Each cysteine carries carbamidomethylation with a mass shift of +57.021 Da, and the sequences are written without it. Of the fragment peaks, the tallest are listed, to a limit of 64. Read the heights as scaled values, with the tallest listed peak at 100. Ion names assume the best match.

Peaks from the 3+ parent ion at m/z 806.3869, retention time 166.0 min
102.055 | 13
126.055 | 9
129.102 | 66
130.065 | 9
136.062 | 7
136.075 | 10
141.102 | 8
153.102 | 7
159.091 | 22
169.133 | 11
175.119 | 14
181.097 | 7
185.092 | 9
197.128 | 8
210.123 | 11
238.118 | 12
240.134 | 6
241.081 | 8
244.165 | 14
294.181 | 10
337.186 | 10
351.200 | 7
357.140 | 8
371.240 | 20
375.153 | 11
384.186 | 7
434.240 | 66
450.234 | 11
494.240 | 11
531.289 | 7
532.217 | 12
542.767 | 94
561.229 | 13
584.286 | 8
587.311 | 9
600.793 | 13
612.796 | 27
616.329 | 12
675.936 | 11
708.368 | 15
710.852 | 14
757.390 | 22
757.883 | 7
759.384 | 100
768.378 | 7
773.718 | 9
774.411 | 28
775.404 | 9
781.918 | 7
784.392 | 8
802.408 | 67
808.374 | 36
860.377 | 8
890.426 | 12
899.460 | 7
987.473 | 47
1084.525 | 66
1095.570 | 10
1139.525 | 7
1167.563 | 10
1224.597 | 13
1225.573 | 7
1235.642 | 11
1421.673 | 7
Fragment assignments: 175.119 -> y1 +R, 371.240 -> y3 +PV, 587.311 -> y5 +SE, 890.426 -> y8 +SSE, 987.473 -> y9 +P, 494.240 -> y9^2, 1084.525 -> y10 +P, 542.767 -> y10^2, 808.374 -> y15^2, 616.329 -> b6, 802.408 -> b7 +W, 899.460 -> b8 +P, 450.234 -> b8^2, 1167.563 -> y11-H3PO4, 584.286 -> y11-H3PO4^2, 612.796 -> y12-H3PO4^2, 710.852 -> y14-H3PO4^2, 759.384 -> y15-H3PO4^2, 784.392 -> b7-H2O, 1235.642 -> b12-H3PO4, 774.411 -> a7, 773.718 -> precursor-H3PO4^3, 169.133 -> int(PV-CO), 185.092 -> int(PS), 197.128 -> int(PV), 294.181 -> int(PPV), 351.200 -> int(PPVG), 375.153 -> int(SSEA), 532.217 -> int(PPVGT[Phospho]), 102.055 -> Imm-E, 159.091 -> Imm-W
Proposed peptide: KISSEAWPPVGT[Phospho]PPSSESEPVR (secure, 99%)
Modifications: phosphorylation on T12
Chemical formula: C103H162N27O38P
Calculated mass: 2416.1312 Da
Mass error: +3.2 ppm
Intensity explained: 63%
Source protein: Hematopoietic lineage cell-specific protein (HCLS1, P14317)
Residues: 297-318
Order not fixed by the main ion series: K1-A6, P9-T12, S15-E17, S18-E19, P20-V21

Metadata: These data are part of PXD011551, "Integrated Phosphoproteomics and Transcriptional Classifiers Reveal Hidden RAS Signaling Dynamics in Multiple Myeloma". The biological material was derived from Homo sapiens. Cells lysed in guanidine HCl, trypsin digested, desalted on C18, phosphopeptides enriched by Fe3+-IMAC; nanoLC 3.5 h gradient on C18, Q Exactive Plus, data-dependent HCD, label-free. Recorded for this sample: health: multiple myeloma; strain: AMO-1; extract: phosphopeptide enrichment (Fe3+-IMAC). Cleaved with trypsin. For these measurements the instrument was Q Exactive Plus and fragmentation was done by HCD.